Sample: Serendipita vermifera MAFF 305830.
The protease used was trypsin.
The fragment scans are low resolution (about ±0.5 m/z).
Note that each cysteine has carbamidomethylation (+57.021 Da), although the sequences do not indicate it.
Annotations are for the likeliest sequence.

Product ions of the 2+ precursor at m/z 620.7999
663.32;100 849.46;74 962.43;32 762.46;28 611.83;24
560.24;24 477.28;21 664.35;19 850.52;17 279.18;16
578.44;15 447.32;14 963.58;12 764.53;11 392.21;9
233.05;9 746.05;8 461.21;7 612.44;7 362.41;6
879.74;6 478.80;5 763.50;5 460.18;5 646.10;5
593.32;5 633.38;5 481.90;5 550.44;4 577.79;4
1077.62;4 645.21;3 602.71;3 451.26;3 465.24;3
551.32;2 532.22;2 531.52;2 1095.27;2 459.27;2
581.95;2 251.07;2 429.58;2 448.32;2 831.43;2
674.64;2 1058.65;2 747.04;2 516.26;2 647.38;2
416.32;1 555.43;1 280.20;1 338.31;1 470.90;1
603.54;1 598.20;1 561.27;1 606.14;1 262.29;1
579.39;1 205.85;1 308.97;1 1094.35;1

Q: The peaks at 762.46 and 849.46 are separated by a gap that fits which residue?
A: The step is 87.00; serine (S) has residue mass 87.03 and matches it.

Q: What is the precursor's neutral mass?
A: Using (m/z − 1.00728) × 2, the mass is 1239.585 Da.

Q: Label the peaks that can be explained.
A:
- y3+, 362.41
- y4+, 477.28
- y5+, 663.32
- y6+, 762.46
- y7+, 849.46
- y8+, 962.43
- y8++, 481.90
- b2+, 279.18
- b3+, 392.21
- b5+, 578.44
- b6+, 764.53
- y4-H2O+, 459.27
- y4-NH3+, 460.18
- b4-H2O+, 461.21
- b5-H2O+, 560.24
- a4+, 451.26
- a5+, 550.44
- precursor-H2O++, 611.83
- b5-H2O+ 13C, 561.27
- b5+ 13C, 579.39
- y5+ 13C, 664.35
- y6+ 13C, 763.50
- y7+ 13C, 850.52
- y8+ 13C, 963.58

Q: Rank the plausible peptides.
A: YDISVWDTNK (99%)

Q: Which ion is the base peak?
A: Identity of m/z 663.32: y5+ - the last 5 residues (WDTNK), charge 1+.

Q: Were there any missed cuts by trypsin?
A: None present.